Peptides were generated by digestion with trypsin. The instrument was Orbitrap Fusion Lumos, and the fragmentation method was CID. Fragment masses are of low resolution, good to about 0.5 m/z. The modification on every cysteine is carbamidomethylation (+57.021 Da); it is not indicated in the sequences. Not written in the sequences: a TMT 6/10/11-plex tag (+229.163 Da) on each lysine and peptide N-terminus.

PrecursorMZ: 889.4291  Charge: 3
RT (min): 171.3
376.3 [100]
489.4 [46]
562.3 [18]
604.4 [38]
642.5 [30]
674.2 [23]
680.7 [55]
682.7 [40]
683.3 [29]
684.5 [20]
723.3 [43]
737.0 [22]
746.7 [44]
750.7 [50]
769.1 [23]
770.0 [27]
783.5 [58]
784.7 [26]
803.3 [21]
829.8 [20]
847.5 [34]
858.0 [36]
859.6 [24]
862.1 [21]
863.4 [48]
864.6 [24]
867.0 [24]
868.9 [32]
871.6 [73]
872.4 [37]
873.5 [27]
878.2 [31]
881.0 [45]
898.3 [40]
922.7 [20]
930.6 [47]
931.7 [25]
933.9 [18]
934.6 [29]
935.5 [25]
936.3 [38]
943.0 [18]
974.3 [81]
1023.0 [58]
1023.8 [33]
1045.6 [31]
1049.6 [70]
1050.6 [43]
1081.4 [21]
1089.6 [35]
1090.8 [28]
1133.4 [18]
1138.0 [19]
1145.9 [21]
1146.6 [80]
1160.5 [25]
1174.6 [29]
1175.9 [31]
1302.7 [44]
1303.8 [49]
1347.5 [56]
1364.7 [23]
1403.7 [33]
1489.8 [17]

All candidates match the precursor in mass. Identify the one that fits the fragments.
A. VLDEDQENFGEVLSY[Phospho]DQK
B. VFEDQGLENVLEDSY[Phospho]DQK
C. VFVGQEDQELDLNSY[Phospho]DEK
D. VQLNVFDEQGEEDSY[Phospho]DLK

Option D: VQLNVFDEQGEEDSY[Phospho]DLK. Matching b and y ions: 4 for A, 4 for B, 3 for C and 16 for D.

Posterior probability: 85%
Next best: VQLNVFDEQGEEDS[Phospho]YDLK [15%]
Matched peaks (best match): y1 = 376.3; y2 = 489.4; y3 = 604.4; y4 = 847.5; y5 = 934.6; y6 = 1049.6; y9 = 1364.7; y9^2 = 682.7; y10^2 = 746.7; y12^2 = 868.9; b5 = 783.5; b6 = 930.6; b7 = 1045.6; b8 = 1174.6; b9 = 1302.7; b10^2 = 680.7; b13^2 = 867.0; b16^2 = 1089.6; b17^2 = 1145.9; b13-H2O^2 = 858.0; b15-H2O^2 = 1023.0; y7-H2O or y17-H2O^2 = 1160.5; b5 13C = 784.7; b6 13C = 931.7; y6 13C = 1050.6